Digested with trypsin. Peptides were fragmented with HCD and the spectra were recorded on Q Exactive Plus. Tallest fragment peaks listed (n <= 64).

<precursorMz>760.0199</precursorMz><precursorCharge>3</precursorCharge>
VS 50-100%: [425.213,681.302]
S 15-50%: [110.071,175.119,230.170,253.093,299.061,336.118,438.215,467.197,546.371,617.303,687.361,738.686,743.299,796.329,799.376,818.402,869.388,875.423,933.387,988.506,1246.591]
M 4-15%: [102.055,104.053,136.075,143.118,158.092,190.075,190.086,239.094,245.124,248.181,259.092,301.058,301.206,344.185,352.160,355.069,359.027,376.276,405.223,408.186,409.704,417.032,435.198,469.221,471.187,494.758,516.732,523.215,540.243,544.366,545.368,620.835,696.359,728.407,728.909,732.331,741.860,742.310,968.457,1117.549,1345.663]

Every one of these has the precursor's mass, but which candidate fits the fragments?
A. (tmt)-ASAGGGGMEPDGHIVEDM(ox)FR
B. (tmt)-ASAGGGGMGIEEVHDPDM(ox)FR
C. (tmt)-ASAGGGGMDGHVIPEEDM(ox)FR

B; (tmt)-ASAGGGGMGIEEVHDPDM(ox)FR. Compare the matched b and y ions: 5 for A, 17 for B and 5 for C.

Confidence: 99%
Peak labels: 175.119: y1+ +R, 469.221: y3+ +M(ox)F, 681.302: y5+ +PD, 796.329: y6+ +D, 933.387: y7+ +H, 467.197: y7++, 516.732: y8++ +V, 301.206: b1+ +(tmt)-A, 687.361: b7+, 818.402: b8+ +M, 875.423: b9+ +G, 988.506: b10+ +I, 1117.549: b11+ +E, 1246.591: b12+ +E, 1345.663: b13+ +V, 741.860: b14++ +H, 799.376: b15++ +D, 158.092: y1-NH3+, 405.223: y3-CH4SO+, 617.303: y5-CH4SO+, 732.331: y6-CH4SO+, 869.388: y7-CH4SO+, 435.198: y7-CH4SO++, 968.457: y8-CH4SO+, 738.686: p-CH4SO+++, 253.093: HD internal, 259.092: EE internal, 352.160: VHD internal, 102.055: immonium E, 104.053: immonium M, 110.071: immonium H, 230.170: whole tag